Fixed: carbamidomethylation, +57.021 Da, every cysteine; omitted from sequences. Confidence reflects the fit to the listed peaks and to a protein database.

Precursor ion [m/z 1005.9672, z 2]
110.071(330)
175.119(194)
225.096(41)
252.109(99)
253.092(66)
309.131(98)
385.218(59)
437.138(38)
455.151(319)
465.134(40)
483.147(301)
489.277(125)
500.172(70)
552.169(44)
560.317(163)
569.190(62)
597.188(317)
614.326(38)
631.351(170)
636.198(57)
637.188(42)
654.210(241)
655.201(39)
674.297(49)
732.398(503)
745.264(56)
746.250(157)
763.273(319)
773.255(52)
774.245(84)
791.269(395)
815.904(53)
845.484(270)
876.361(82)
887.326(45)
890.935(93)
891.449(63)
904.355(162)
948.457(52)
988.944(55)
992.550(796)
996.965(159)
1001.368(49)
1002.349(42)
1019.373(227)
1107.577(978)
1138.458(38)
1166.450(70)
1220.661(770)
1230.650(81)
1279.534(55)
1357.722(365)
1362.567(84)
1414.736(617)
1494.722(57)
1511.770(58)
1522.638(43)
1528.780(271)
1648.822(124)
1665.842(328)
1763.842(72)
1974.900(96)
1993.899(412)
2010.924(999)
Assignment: DDDHNGHIDFITAASNLR
Chance of being right: 99%
Modifications: none
Chemical formula: C84H127N27O31
Mass error: +0.4 ppm
Intensity explained: 90%
Observed mass: 2009.920 Da
Peak identities: 110.071 imm H, 175.119 y(1), 225.096 int. DH-CO, 252.109 int. HN, 253.092 int. DH, 309.131 int. HNG, 385.218 y(3)-NH3, 455.151 a(4), 465.134 b(4)-H2O, 483.147 b(4), 489.277 y(4), 560.317 y(5), 569.190 a(5), 597.188 b(5), 614.326 y(6)-NH3, 631.351 y(6), 636.198 b(6)-H2O, 637.188 b(6)-NH3, 654.210 b(6), 732.398 y(7), 763.273 a(7), 773.255 b(7)-H2O, 774.245 b(7)-NH3, 791.269 b(7), 845.484 y(8), 876.361 a(8), 887.326 b(8)-NH3, 890.935 y(16)++, 904.355 b(8), 948.457 y(17)++, 992.550 y(9), 996.965 parent-H2O++, 1001.368 b(9)-H2O, 1002.349 b(9)-NH3, 1019.373 b(9), 1107.577 y(10), 1138.458 a(10), 1166.450 b(10), 1220.661 y(11), 1279.534 b(11), 1357.722 y(12), 1362.567 b(12)-H2O, 1414.736 y(13), 1511.770 y(14)-NH3, 1522.638 b(14), 1528.780 y(14), 1648.822 y(15)-NH3, 1665.842 y(15), 1763.842 y(16)-NH3, 2010.924 parent

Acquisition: The proteins underwent trypsin digestion. The measurements were made on Orbitrap Fusion Lumos.